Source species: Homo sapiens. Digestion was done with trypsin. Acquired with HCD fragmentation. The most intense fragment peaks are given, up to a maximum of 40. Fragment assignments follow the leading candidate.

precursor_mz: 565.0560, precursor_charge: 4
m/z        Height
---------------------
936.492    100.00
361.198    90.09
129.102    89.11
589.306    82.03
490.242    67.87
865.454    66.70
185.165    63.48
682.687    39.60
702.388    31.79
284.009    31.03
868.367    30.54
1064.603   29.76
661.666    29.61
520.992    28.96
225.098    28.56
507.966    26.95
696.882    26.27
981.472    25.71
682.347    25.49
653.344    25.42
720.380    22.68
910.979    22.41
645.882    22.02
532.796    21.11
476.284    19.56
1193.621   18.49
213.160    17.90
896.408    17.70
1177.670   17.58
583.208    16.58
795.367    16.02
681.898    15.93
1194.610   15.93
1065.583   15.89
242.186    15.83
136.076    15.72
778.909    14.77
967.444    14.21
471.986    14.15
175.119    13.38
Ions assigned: 136.08 is imm. Y, 175.12 is y1, 185.17 is a2, 213.16 is b2, 225.10 is int(SH), 242.19 is int(LK), 361.20 is y2, 476.28 is int(LKAY), 490.24 is y3, 532.80 is y8(2+), 589.31 is y4, 645.88 is y10(2+), 653.34 is y16(3+), 682.35 is y17(3+), 682.69 is y17(3+) isotope, 696.88 is b13(2+), 702.39 is y5, 795.37 is b7, 865.45 is y6, 896.41 is b8, 910.98 is y15(2+), 936.49 is y7, 967.44 is b9, 1064.60 is y8, 1177.67 is y9, 1193.62 is b11
Proposed sequence: VLSHQDDTALLKAYIVEWR (prob. 99%)
PTMs: none
Calculated monoisotopic mass: 2256.1903 Da
Intensity explained: 71%
From protein: Cullin-5 (CUL5, Q93034)
Location: 80-98
Taxon: Homo sapiens
Measured neutral mass: 2256.195 Da
Residues whose order the peaks leave open: V1-L2, Q5-D7